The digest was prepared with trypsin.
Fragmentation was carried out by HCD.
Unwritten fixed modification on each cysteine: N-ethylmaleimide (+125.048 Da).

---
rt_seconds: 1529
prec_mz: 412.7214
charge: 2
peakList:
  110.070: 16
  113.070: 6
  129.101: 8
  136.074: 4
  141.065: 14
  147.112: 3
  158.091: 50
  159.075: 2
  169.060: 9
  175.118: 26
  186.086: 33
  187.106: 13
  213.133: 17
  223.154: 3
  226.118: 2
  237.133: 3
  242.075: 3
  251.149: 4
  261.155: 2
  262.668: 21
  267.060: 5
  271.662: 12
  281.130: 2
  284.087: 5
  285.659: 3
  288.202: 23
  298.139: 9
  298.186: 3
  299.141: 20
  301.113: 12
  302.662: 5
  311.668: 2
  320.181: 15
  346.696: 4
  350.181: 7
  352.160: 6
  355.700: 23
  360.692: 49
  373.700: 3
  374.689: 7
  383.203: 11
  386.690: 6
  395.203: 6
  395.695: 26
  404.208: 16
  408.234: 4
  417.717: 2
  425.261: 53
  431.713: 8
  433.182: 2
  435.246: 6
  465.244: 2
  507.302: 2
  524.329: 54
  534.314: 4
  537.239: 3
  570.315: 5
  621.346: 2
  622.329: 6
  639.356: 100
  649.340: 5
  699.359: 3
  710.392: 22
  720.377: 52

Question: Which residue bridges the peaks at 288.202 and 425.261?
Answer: Taking the difference yields 137.059, in agreement with histidine (H), residue mass 137.059.

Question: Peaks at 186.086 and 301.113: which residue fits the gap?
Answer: Peak-to-peak difference 115.027; matches aspartate (D), residue mass 115.027.

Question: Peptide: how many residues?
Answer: 7 residues in total.

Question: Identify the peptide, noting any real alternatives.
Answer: NADVHIR (99%)

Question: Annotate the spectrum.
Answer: 110.070 [imm H], 158.091 [a2], 169.060 [b2-NH3], 175.118 [y1], 186.086 [b2], 223.154 [int HI-CO], 237.133 [int VH], 251.149 [int HI], 262.668 [y4²⁺], 284.087 [b3-NH3], 288.202 [y2], 301.113 [b3], 311.668 [y5-NH3²⁺], 320.181 [y5²⁺], 346.696 [y6-H2O²⁺], 352.160 [int DVH], 355.700 [y6²⁺], 404.208 [parent-NH3²⁺], 408.234 [y3-NH3], 425.261 [y3], 465.244 [int DVHI], 507.302 [y4-NH3], 524.329 [y4], 537.239 [b5], 621.346 [y5-H2O], 622.329 [y5-NH3], 639.356 [y5], 710.392 [y6]

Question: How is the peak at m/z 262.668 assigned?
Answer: m/z 262.668 is y4²⁺: the last 4 residues (VHIR), charge 2+.